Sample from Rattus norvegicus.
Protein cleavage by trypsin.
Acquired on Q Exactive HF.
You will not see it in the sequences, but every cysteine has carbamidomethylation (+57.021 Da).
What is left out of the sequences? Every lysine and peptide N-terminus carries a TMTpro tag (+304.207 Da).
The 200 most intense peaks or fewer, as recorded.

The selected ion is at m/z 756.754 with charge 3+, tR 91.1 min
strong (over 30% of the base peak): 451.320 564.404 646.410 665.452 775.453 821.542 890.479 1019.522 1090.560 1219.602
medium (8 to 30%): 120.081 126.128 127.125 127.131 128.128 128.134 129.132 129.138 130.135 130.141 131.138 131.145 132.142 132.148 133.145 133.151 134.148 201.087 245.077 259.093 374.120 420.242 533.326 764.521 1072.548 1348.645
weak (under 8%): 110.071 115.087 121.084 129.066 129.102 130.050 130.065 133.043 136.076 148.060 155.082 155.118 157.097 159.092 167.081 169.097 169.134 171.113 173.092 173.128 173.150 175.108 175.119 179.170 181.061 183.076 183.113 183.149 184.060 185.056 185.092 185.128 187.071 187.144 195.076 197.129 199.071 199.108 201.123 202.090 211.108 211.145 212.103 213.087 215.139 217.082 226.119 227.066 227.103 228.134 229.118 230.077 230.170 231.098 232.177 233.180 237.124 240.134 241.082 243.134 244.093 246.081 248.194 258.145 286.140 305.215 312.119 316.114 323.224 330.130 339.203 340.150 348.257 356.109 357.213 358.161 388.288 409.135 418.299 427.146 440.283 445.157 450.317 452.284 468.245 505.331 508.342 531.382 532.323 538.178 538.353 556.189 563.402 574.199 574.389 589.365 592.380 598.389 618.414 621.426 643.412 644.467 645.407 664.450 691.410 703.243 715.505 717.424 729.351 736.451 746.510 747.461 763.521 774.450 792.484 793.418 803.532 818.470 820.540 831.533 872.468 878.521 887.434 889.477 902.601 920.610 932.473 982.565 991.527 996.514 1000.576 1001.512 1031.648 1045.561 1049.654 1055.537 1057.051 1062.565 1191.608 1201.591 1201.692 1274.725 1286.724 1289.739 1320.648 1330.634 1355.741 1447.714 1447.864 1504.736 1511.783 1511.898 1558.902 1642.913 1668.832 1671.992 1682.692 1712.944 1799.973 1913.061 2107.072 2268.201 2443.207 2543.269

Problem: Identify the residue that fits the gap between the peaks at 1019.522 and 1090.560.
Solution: A difference of 71.038 is observed; it matches alanine (A), residue mass 71.037.

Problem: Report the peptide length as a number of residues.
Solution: Its length is 15 residues.

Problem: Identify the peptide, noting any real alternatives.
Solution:
* DLIEDEAEEVGVTLK | 0.99

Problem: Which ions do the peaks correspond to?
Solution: 126.128 = reporter, 127.125 = reporter, 127.131 = reporter, 128.128 = reporter, 128.134 = reporter, 129.102 = internal VG-CO, 129.132 = reporter, 129.138 = reporter, 130.135 = reporter, 130.141 = reporter, 131.138 = reporter, 131.145 = reporter, 132.142 = reporter, 132.148 = reporter, 133.145 = reporter, 133.151 = reporter, 134.148 = reporter, 157.097 = internal VG, 173.092 = internal EA-CO, 173.128 = internal VT-CO, 183.076 = internal EA-H2O, 183.113 = internal VT-H2O, 187.144 = internal TL-CO, 197.129 = internal TL-H2O, 201.087 = internal EA, 201.123 = internal VT, 202.090 = internal EA isotope, 211.108 = internal EV-H2O, 215.139 = internal TL, 217.082 = internal ED-CO, 227.066 = internal ED-H2O, 229.118 = internal EV, 231.098 = internal EE-CO, 240.134 = internal GVT-H2O, 241.082 = internal EE-H2O, 243.134 = internal IE, 245.077 = internal ED, 246.081 = internal ED isotope, 258.145 = internal GVT, 259.093 = internal EE, 286.140 = internal EVG, 305.215 = tag ion, 312.119 = internal EAE-H2O, 316.114 = internal DEA, 330.130 = internal EAE, 340.150 = internal IED-H2O, 356.109 = internal EDE-H2O, 357.213 = internal VGVT, 358.161 = internal IED, 374.120 = internal EDE, 420.242 = b1, 445.157 = internal EDEA, 451.320 = y1, 505.331 = a2, 533.326 = b2, 564.404 = y2, 618.414 = a3, 646.410 = b3, 665.452 = y3, 746.510 = y4-H2O, 747.461 = a4, 764.521 = y4, 775.453 = b4, 803.532 = y5-H2O, 821.542 = y5, 872.468 = b5-H2O, 890.479 = b5, 902.601 = y6-H2O, 920.610 = y6, 991.527 = a6, 1001.512 = b6-H2O, 1019.522 = b6, 1031.648 = y7-H2O, 1049.654 = y7, 1062.565 = a7, 1072.548 = b7-H2O, 1090.560 = b7, 1191.608 = a8, 1201.591 = b8-H2O, 1219.602 = b8, 1320.648 = a9, 1330.634 = b9-H2O, 1348.645 = b9, 1447.714 = b10, 1504.736 = b11

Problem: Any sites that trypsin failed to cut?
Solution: It has none.

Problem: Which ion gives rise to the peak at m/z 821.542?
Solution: The ion y5 gives the peak at m/z 821.542; it corresponds to the last 5 residues (GVTLK), charge 1+.